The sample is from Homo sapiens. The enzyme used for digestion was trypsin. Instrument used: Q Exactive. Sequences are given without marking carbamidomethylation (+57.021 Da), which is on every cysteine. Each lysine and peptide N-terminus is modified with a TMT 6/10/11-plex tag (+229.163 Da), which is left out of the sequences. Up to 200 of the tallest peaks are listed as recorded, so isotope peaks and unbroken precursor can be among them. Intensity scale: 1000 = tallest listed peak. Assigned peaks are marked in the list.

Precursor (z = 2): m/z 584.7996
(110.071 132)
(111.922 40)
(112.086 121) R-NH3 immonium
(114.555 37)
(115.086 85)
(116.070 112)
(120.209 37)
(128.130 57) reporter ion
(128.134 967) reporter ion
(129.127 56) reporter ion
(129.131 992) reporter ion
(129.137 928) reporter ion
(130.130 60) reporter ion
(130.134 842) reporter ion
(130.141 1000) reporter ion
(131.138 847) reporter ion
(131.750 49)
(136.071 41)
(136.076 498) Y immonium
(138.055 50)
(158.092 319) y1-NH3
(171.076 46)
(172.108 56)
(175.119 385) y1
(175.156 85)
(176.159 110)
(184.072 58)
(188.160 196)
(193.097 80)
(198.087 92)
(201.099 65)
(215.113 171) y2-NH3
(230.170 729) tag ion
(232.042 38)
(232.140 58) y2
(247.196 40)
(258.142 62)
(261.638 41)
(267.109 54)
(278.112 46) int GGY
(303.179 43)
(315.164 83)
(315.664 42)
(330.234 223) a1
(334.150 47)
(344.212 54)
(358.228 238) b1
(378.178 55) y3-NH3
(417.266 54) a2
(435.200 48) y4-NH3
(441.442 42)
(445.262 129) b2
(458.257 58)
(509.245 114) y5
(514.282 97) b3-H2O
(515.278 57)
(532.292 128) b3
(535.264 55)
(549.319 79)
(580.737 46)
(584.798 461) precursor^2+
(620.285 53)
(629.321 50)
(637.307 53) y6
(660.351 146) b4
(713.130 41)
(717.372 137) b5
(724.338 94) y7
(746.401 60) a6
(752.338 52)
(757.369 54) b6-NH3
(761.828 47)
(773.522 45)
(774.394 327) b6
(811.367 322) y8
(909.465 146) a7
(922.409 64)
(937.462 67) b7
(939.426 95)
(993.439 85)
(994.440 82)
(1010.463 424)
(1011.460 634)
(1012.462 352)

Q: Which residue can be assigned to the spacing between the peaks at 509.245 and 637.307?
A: Subtraction gives 128.062, which matches the residue mass of glutamine (Q) (128.059).

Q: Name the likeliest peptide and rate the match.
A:
1. QSSQGGYGR [confident]